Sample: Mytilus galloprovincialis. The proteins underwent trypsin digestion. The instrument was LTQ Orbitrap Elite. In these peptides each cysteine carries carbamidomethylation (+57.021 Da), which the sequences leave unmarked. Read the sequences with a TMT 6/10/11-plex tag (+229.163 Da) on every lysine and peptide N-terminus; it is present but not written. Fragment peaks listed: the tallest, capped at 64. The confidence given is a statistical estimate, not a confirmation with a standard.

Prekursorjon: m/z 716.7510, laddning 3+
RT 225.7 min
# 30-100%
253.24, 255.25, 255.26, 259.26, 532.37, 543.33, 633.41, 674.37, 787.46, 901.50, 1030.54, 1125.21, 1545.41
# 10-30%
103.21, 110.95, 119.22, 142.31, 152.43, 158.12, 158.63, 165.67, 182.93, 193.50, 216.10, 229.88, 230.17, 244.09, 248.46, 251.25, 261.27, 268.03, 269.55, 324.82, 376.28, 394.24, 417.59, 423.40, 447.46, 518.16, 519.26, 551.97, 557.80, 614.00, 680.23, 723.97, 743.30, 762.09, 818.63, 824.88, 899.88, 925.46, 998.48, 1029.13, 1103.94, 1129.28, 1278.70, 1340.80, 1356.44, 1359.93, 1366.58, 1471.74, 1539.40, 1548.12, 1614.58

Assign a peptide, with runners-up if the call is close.
LAEMINELSTALTGVK (fairly confident, 90%)

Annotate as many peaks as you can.
230.17: cleaved tag, 376.28: y(1), 532.37: y(3), 543.33: b(3), 633.41: y(4), 674.37: b(4), 787.46: b(5), 901.50: b(6), 1030.54: b(7)